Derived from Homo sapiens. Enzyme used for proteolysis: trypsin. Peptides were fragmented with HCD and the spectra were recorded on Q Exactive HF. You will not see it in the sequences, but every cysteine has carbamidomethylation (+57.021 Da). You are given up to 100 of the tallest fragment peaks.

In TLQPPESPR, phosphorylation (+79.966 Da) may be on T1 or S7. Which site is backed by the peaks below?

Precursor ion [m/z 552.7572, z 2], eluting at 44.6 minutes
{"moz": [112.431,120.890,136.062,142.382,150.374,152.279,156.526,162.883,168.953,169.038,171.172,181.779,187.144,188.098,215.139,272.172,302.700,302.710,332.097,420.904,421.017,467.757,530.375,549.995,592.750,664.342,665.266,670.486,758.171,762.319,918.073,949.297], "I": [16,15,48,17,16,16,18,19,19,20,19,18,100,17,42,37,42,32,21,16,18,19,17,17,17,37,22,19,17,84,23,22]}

TLQPPES[Phospho]PR, with S7 as the site. b2 at 215.139, y5 at 665.266 and y6 at 762.319: consistent with S7, not with T1.

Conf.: near certain
Fragment ions: 272.172 [y2] | 665.266 [y5] | 762.319 [y6] | 215.139 [b2] | 664.342 [y6-H3PO4] | 187.144 [a2]